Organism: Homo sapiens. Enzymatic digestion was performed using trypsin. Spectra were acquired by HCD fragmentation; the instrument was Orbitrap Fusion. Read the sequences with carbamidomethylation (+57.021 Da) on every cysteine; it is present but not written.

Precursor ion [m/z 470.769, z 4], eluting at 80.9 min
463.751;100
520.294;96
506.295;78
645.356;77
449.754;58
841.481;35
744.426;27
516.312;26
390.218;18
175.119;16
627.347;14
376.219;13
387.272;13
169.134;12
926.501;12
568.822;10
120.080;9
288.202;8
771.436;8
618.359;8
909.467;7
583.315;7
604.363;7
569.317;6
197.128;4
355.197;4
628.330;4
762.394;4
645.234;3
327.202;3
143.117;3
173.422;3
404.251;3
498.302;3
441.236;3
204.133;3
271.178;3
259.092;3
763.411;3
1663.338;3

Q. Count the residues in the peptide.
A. It has 17 residues.

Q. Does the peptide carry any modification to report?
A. No modification to report.

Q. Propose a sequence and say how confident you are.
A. RGPRGPSAFIPVEEVLR [99%]

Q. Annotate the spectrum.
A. {"b9 2+": 463.751, "b10 2+": 520.294, "b5-H2O": 506.295, "y5": 645.356, "y7": 841.481, "y6": 744.426, "y4": 516.312, "b8 2+": 390.218, "y1": 175.119, "y5-H2O": 627.347, "y3": 387.272, "int. PV-CO": 169.134, "b9": 926.501, "b11 2+": 568.822, "imm. F": 120.080, "y2": 288.202, "b12 2+": 618.359, "b9-NH3": 909.467, "b16 3+": 569.317, "int. PV": 197.128, "y5-NH3": 628.330, "b8-NH3": 762.394, "y4-H2O": 498.302, "y2-NH3": 271.178, "int. EE": 259.092}

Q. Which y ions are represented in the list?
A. y1, y2, y3, y4, y5, y6 and y7.

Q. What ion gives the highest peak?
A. At m/z 463.751: b9 2+, corresponding to the first 9 residues (RGPRGPSAF), charge 2+.

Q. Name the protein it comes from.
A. Sestrin-2 (SESN2, P58004), residues 39 to 55.

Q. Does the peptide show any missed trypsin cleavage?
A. Cleavage was missed after R1 and R4, for a total of 2.